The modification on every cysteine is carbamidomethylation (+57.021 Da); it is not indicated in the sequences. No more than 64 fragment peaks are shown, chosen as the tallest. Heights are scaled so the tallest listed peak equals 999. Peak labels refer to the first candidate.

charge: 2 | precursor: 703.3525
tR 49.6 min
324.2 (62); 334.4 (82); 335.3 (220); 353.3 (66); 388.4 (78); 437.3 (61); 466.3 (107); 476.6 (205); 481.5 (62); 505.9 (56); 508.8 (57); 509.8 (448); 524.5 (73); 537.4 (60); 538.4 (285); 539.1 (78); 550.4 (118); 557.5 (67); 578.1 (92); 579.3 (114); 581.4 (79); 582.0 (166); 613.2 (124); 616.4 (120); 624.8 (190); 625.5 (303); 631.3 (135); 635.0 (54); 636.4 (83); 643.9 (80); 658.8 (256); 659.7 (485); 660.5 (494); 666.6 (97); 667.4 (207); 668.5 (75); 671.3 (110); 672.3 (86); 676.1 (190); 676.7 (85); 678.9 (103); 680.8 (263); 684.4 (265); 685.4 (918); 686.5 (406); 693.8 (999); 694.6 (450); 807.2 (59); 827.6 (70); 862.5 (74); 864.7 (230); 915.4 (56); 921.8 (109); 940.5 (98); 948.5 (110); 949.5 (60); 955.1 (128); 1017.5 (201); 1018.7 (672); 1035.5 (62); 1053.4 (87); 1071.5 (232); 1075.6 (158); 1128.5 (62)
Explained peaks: 335.3 [y3]; 466.3 [y4]; 579.3 [y5]; 636.4 [y6]; 864.7 [y8]; 1018.7 [y10]; 509.8 [y10 2+]; 1075.6 [y11]; 538.4 [y11 2+]; 582.0 [y12 2+]; 625.5 [y13 2+]; 388.4 [b5]; 827.6 [b10]; 940.5 [b11]; 1071.5 [b12]; 1128.5 [b13]; 1053.4 [b12-H2O]
Candidate peptides:
  GVSSGPGPMGLMGPR[Label:13C(6)] (0.99)
PTMs: a heavy SILAC label on R15
Chemical formula: C52[13C]6H98N18O18S2
Calculated monoisotopic mass: 1404.6949 Da
Error: -3.2 ppm
Explained intensity: 29%
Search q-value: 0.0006
From protein: Collagen alpha-2(I) chain (Col1a2, Q01149)
Residues: 91-105
Protein's organism: Mus musculus
Order not fixed by the main ion series: G1-V2, P6-G7, P8-M9, P14-R15

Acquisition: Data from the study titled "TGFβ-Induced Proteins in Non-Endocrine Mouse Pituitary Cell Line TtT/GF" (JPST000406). Origin (species): Mus musculus. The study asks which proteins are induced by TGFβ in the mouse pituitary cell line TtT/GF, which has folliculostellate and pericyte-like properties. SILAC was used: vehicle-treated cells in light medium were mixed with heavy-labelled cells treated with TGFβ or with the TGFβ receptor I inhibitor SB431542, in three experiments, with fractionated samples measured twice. Experimental condition: strain: TtT/GF; material: cultured cells; silac mix: vehicle (light) and TGFβ (heavy); fraction: fraction 24. The proteins underwent trypsin digestion. Source instrument: LTQ Orbitrap. Fragment tolerance: 0.5 m/z.